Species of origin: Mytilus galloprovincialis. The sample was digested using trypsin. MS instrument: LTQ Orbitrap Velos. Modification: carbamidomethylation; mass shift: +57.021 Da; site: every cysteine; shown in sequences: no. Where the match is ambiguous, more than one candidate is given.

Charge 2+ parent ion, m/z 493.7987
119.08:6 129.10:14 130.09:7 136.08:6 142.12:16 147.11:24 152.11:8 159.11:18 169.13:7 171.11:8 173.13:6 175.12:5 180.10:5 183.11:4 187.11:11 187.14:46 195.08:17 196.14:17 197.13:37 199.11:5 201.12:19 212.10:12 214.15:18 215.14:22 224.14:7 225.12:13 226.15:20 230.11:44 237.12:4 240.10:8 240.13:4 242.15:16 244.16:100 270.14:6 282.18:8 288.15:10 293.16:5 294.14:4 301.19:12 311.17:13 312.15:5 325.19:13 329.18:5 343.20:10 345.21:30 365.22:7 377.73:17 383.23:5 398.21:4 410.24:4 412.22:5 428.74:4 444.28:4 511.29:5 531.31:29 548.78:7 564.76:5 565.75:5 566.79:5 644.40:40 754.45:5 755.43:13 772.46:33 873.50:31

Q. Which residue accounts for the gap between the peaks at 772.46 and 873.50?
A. Subtraction gives 101.04, which matches the residue mass of threonine (T) (101.05).

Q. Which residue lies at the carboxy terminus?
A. K, lysine.

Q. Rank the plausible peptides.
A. ITQLSVTPK (near certain, 99%)

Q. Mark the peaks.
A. 129.10 = y1-H2O, 130.09 = y1-NH3, 147.11 = y1, 159.11 = SV-CO internal, 171.11 = TP-CO internal, 173.13 = LS-CO internal, 183.11 = LS-H2O internal, 187.11 = SV internal, 187.14 = a2, 197.13 = b2-H2O, 199.11 = TP internal, 201.12 = LS internal, 212.10 = TQ-H2O internal, 214.15 = QL-CO internal, 215.14 = b2, 226.15 = y2-H2O, 230.11 = TQ internal, 242.15 = QL internal, 244.16 = y2, 270.14 = SVT-H2O internal, 288.15 = SVT internal, 311.17 = QLS-H2O internal, 325.19 = b3-H2O, 329.18 = QLS internal, 343.20 = b3, 345.21 = y3, 377.73 = y7-H2O^2, 428.74 = y8-NH3^2, 444.28 = y4, 531.31 = y5, 644.40 = y6, 754.45 = y7-H2O, 755.43 = y7-NH3, 772.46 = y7, 873.50 = y8

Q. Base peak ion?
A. Peak m/z 244.16 -> y2: the last 2 residues (PK), charge 1+.

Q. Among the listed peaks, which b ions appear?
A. b2 and b3.

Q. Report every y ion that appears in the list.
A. y1, y2, y3, y4, y5, y6, y7 and y8.